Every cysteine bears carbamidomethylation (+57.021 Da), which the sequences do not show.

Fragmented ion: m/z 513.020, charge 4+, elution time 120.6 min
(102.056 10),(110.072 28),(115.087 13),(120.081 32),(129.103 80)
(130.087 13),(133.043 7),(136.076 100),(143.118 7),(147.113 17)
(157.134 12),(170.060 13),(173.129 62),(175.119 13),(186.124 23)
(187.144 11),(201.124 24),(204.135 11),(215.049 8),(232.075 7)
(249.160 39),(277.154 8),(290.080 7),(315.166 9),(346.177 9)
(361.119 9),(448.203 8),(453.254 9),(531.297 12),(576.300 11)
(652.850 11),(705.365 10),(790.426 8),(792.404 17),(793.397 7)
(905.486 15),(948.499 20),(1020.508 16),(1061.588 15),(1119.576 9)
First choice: ACEAITVGKVDLSSWREK (strong)
Bond coverage: 9 of 17 | Protein: Guanine nucleotide-binding protein-like 1 (GNL1, P36915) | Protein positions: 293-310 | Taxon: Homo sapiens | Observed mass: 2048.051 Da | Order taken from the database: A1-C2, A4-V7, G8-K9, S14-E17
Fragment annotation:
mz,ion
102.056,immonium E
129.103,y1-H2O
130.087,y1-NH3
133.043,immonium C(cam)
147.113,y1
232.075,b2
361.119,b3
652.850,y11^2
705.365,y5
792.404,y6
905.486,y7
1020.508,y8
1119.576,y9

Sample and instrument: The sample is from Homo sapiens. Sample details: material: peripheral blood mononuclear cells; treatment: inflammatory stimulation; extract: cytoplasmic protein fraction; method: Q Exactive, shotgun LC-MS/MS. Digestion protease: trypsin. Fragmentation technique: HCD.